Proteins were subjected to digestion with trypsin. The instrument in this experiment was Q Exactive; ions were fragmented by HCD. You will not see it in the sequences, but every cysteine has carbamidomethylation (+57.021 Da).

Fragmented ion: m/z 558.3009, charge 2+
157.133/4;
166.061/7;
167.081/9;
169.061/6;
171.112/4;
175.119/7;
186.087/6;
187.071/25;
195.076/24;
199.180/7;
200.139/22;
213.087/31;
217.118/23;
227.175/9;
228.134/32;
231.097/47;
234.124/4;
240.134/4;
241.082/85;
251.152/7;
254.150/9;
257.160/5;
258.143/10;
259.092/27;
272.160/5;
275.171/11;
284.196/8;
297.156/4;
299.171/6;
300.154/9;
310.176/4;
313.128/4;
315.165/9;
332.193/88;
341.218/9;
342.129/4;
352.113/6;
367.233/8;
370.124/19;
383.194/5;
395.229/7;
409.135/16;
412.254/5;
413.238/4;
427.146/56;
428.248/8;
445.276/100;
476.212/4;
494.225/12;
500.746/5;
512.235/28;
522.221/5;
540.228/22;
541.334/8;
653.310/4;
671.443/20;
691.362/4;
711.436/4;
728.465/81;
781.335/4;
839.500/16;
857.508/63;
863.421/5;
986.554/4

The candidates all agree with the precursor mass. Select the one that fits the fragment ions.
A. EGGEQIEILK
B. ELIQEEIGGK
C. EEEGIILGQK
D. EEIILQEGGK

The answer is C. Ion matches (b and y): 2 for A, 1 for B, 8 for C and 3 for D.

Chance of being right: 0.99
Fragment assignments: 169.061 int. EG-H2O | 171.112 int. GI | 186.087 int. GQ | 187.071 int. EG | 199.180 int. II-CO | 227.175 int. II | 231.097 a2 | 241.082 b2-H2O | 257.160 y2-H2O | 258.143 y2-NH3 | 259.092 b2 | 275.171 y2 | 284.196 int. GII | 299.171 int. LGQ | 300.154 int. EGI | 315.165 y3-NH3 | 332.193 y3 | 370.124 b3-H2O | 412.254 int. ILGQ | 413.238 int. EGII | 427.146 b4-H2O | 428.248 y4-NH3 | 445.276 y4 | 540.228 b5-H2O | 541.334 y5-NH3 | 653.310 b6-H2O | 671.443 y6 | 711.436 y7-NH3 | 728.465 y7 | 839.500 y8-H2O | 857.508 y8 | 986.554 y9